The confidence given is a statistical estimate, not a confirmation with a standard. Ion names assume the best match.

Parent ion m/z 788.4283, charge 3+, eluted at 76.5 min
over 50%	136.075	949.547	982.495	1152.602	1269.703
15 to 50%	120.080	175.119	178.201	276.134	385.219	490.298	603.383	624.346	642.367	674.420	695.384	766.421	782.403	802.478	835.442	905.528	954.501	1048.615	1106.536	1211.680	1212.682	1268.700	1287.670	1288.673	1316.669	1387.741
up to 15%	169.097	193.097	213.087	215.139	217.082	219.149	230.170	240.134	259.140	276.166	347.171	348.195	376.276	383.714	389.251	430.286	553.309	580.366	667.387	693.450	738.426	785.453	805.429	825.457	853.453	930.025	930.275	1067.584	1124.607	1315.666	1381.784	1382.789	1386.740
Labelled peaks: 376.276 [y1+ +K[+229.1629]], 580.366 [y3+ +GF], 693.450 [y4+ +L], 905.528 [y6+ +PD], 430.286 [b2+ +[+229.1629]-SI], 642.367 [b4+ +PD], 805.429 [b5+ +Y], 1106.536 [b7+ +WD], 120.080 [immonium F], 136.075 [immonium Y], 230.170 [intact tag]
Ranking:
- [+229.1629]-SIPDYWDPAALPDLGFK[+229.1629] (high)
Modifications: a TMT 6/10/11-plex tag on the N-terminus and a TMT 6/10/11-plex tag on K17; Formula: C107[13C]8H169N21[15N]2O30; Share of listed intensity explained: 17%; Backbone bonds with an ion: 8 of 16; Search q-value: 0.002; Protein: Protein mono-ADP-ribosyltransferase PARP12 (Parp12, Q8BZ20); Position in protein: 493-509

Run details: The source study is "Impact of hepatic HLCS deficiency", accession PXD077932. Sampled organism(s): Mus musculus. The sample: run type: fraction series; material: liver; genotype: Hlcs floxed; time: 24 h fasted; tmt mix: eGFP-injected control and iCre-injected Hlcs liver knockout; fraction: 9. Digestion protease: trypsin. Data were collected with HCD fragmentation on Orbitrap Fusion Lumos.